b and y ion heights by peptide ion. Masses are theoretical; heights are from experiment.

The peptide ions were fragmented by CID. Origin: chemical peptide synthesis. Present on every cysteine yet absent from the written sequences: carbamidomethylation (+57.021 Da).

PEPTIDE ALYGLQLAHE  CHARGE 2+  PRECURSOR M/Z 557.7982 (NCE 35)
185.128	5	b2+
285.119	14	y2+
348.192	6	b3+
355.695	1	y6++
356.156	11	y3+
405.213	5	b4+
465.738	100	y8++
469.241	18	y4+
484.272	5	b9++
518.297	15	b5+
522.280	3	y9++
597.299	21	y5+
646.356	11	b6+
710.383	9	y6+
759.440	11	b7+
767.405	35	y7+
830.477	18	b8+
930.468	37	y8+
967.536	3	b9+

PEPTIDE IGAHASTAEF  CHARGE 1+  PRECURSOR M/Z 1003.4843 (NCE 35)
379.209	5	b4+
450.246	19	b5+
537.278	10	b6+
554.246	1	y5+
638.326	18	b7+
709.363	48	b8+
762.342	20	y7+
833.379	5	y8+
838.405	100	b9+
890.400	5	y9+

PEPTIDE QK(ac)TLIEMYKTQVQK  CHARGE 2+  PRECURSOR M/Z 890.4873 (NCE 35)
275.171	5	y2+
299.171	9	b2+
374.240	10	y3+
400.219	3	b3+
443.739	2	b7++
502.298	11	y4+
513.303	8	b4+
577.797	6	y9++
589.318	7	b9++
603.346	50	y5+
626.387	9	b5+
634.339	6	y10++
690.881	11	y11++
731.441	34	y6+
741.405	18	y12++
753.405	5	b12++
755.430	11	b6+
817.435	29	b13++
826.458	48	y13++
894.504	9	y7+
1025.545	55	y8+
1049.534	11	b8+
1154.587	100	y9+
1177.629	7	b9+
1267.672	40	y10+
1278.676	8	b10+
1380.755	13	y11+
1406.735	10	b11+
1481.803	31	y12+
1505.803	15	b12+
1633.862	8	b13+
1651.909	4	y13+

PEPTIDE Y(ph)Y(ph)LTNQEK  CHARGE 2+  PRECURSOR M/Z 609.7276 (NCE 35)
276.155	3	y2+
404.214	4	y3+
487.067	22	b2+
488.213	3	y7++
518.257	12	y4+
600.151	100	b3+
619.305	17	y5+
701.198	4	b4+
732.389	18	y6+
815.241	2	b5+
943.300	4	b6+
975.418	2	y7+
1072.342	6	b7+

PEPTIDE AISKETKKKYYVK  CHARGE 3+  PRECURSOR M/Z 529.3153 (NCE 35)
185.128	2	b2+
414.753	5	y6++
443.771	4	b8++
478.800	1	y7++
507.819	5	b9++
572.308	4	y4+
589.351	1	b10++
593.845	2	y9++
630.346	2	b6+
657.893	4	y10++
670.882	2	b11++
700.403	7	y5+
701.409	100	y11++
720.417	40	b12++
758.441	5	b7+
828.498	3	y6+

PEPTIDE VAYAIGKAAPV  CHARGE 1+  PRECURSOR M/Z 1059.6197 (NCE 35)
405.213	3	b4+
518.297	5	b5+
542.330	2	y6+
575.319	3	b6+
655.414	1	y7+
703.414	6	b7+
774.451	26	b8+
845.488	100	b9+
889.514	2	y9+
942.541	3	b10+
960.551	2	y10+

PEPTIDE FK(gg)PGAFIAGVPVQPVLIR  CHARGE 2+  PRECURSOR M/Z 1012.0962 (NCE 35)
390.214	9	b2+
401.287	1	y3+
487.266	1	b3+
539.343	1	y10++
597.408	13	y5+
600.332	1	b11++
615.325	3	b5+
725.467	5	y6+
762.393	5	b6+
817.493	86	y16++
824.535	1	y7+
875.477	15	b7+
921.588	100	y8+
938.562	4	y17++
946.515	14	b8+
1003.536	3	b9+
1020.656	5	y9+
1077.678	26	y10+
1102.604	47	b10+
1148.715	25	y11+
1261.799	10	y12+
1298.726	3	b12+
1408.867	9	y13+
1426.784	7	b13+
1479.905	1	y14+
1536.926	1	y15+
1633.979	48	y16+
1849.073	2	b17+

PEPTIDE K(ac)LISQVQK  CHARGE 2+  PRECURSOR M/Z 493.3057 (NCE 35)
147.113	3	y1+
275.171	5	y2+
284.197	35	b2+
356.224	1	b6++
374.240	5	y3+
397.281	31	b3+
420.253	2	b7++
484.313	33	b4+
502.298	3	y4+
589.330	61	y5+
612.372	3	b5+
702.414	100	y6+
711.440	7	b6+
815.499	5	y7+
839.499	17	b7+

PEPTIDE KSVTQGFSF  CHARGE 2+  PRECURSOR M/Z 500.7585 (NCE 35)
166.086	47	y1+
216.134	2	b2+
253.118	64	y2+
315.203	13	b3+
374.703	3	b7++
400.187	7	y3+
416.250	17	b4+
418.219	76	b8++
457.208	19	y4+
544.309	24	b5+
585.267	15	y5+
601.330	8	b6+
686.314	25	y6+
748.399	92	b7+
785.383	2	y7+
835.431	100	b8+

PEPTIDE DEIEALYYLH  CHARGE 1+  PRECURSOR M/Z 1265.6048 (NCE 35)
432.224	13	y3+
487.203	2	b4+
558.241	8	b5+
595.287	27	y4+
671.325	24	b6+
708.372	12	y5+
779.409	20	y6+
834.388	58	b7+
908.451	11	y7+
997.451	100	b8+
1021.535	13	y8+
1110.535	54	b9+
1150.578	21	y9+

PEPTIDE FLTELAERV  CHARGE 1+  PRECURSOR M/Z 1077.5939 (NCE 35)
362.207	3	b3+
403.230	3	y3+
474.267	5	y4+
491.250	9	b4+
587.351	85	y5+
604.334	9	b5+
675.371	10	b6+
716.394	8	y6+
804.414	12	b7+
817.441	8	y7+
930.525	6	y8+
960.515	100	b8+